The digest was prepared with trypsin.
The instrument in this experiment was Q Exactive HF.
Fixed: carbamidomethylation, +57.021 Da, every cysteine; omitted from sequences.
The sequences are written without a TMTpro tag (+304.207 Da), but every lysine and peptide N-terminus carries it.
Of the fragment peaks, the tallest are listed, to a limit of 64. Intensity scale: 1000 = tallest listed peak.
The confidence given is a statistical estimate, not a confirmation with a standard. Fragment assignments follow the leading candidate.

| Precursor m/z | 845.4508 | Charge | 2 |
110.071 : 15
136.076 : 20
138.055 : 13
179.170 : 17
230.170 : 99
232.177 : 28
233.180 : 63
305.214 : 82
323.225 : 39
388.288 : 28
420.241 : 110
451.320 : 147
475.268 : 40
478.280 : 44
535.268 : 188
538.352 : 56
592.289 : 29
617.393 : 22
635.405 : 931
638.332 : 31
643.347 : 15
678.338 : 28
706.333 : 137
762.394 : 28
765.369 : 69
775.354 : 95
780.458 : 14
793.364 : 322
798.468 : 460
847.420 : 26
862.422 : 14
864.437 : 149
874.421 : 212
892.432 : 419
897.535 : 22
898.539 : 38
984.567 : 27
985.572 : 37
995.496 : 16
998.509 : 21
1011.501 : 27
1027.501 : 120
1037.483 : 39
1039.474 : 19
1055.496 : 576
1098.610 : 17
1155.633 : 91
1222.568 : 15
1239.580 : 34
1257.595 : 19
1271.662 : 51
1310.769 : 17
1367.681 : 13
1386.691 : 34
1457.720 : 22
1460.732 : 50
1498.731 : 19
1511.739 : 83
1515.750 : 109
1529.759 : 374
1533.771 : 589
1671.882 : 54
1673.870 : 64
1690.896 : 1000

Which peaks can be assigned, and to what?
451.320 -> y1, 538.352 -> y2, 635.405 -> y3, 798.468 -> y4, 897.535 -> y5, 984.567 -> y6, 1098.610 -> y7, 1155.633 -> y8, 420.241 -> b1, 535.268 -> b2, 592.289 -> b3, 706.333 -> b4, 793.364 -> b5, 892.432 -> b6, 1055.496 -> b7, 1239.580 -> b9, 617.393 -> y3-H2O, 780.458 -> y4-H2O, 775.354 -> b5-H2O, 874.421 -> b6-H2O, 1037.483 -> b7-H2O, 678.338 -> a4, 765.369 -> a5, 864.437 -> a6, 1027.501 -> a7, 136.076 -> Y immonium, 305.214 -> tag ion

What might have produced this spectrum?
DDGNSVYPSK
ID confidence: 0.99